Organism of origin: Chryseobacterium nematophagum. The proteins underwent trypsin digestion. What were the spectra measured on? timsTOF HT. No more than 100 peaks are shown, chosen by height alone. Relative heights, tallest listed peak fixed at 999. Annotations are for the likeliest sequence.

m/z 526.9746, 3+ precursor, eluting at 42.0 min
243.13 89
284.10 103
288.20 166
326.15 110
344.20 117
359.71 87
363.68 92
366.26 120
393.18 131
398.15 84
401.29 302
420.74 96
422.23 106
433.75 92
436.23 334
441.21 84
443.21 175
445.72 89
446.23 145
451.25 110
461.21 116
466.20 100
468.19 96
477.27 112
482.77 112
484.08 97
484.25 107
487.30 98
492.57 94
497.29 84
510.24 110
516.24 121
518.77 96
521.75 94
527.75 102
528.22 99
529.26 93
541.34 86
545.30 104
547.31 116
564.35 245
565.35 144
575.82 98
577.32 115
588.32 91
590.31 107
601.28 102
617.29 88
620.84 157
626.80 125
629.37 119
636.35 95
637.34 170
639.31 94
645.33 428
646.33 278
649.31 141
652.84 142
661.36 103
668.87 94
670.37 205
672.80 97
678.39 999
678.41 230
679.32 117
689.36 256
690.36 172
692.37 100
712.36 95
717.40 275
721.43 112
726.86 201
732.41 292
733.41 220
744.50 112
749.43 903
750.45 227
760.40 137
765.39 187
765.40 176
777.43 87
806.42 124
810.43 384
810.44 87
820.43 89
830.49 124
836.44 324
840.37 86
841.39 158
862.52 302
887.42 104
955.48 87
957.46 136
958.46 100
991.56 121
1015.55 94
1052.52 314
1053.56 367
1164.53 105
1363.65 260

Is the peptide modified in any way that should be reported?
No, there is none to report.

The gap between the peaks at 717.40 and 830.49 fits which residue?
The observed gap, 113.09, agrees with the residue mass of leucine or isoleucine (L/I), 113.08.

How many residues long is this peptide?
13 amino acid residues.

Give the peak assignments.
288.20 -> y2 | 401.29 -> y3 | 564.35 -> y4 | 678.39 -> y5 | 749.43 -> y6 | 862.52 -> y7 | 991.56 -> y8 | 717.40 -> b6 | 830.49 -> b7 | 451.25 -> b8++ | 1015.55 -> b9 | 547.31 -> y4-NH3 | 661.36 -> y5-NH3 | 732.41 -> y6-NH3 | 637.34 -> b11-H2O++ | 733.41 -> y6-NH3 iso1

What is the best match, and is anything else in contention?
KKPFSELANYLLR (near certain, 99%)

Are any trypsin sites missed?
1, C-terminal to K1.